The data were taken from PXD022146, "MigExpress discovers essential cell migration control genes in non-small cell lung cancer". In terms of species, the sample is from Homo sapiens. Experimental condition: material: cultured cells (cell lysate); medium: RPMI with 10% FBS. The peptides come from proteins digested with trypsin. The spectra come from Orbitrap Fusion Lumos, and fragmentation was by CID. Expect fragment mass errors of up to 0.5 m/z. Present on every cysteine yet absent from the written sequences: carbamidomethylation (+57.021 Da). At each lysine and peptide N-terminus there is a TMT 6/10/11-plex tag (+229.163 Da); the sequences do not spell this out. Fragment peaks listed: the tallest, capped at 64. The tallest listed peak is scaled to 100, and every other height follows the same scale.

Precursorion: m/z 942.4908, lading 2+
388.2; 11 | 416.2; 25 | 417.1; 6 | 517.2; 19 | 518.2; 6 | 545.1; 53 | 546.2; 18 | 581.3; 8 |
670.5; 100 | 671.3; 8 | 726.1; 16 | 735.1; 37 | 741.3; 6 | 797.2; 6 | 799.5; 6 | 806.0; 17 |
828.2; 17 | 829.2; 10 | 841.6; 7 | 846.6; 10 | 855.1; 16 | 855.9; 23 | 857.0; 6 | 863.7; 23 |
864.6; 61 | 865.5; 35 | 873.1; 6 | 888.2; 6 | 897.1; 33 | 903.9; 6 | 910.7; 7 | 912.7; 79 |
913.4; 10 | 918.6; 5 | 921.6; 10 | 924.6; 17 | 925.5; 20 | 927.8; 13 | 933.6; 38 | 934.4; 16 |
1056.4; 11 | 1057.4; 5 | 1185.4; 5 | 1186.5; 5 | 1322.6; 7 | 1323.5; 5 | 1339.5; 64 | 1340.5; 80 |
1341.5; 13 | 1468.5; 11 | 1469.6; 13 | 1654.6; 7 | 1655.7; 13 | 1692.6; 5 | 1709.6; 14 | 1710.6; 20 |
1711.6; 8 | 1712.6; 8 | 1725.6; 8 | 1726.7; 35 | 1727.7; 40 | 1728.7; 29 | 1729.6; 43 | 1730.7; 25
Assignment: GEEPGKSCGYSVR [99%]
Formula: C74[13C]8H132N20[15N]2O26S; Error: +3.1 ppm; Share of listed intensity explained: 39%; Bonds covered: 9 of 12; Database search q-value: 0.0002; Protein match: ATP-dependent RNA helicase A (DHX9, Q08211)
Peak labels:
  581.3 y5
  741.3 y6
  828.2 y7
  1185.4 y8
  1339.5 y10
  670.5 y10^2+
  1468.5 y11
  735.1 y11^2+
  799.5 y12^2+
  416.2 b2
  545.1 b3
  1056.4 b6
  806.0 b11^2+
  1709.6 b12
  1322.6 y10-17
  1692.6 b12-17
  388.2 a2
  517.2 a3
  671.3 a5
  933.6 precursor-18^2+
  417.1 b2 M+1
  546.2 b3 M+1
  829.2 y7 M+1
  1057.4 b6 M+1
  1323.5 y10-17 M+1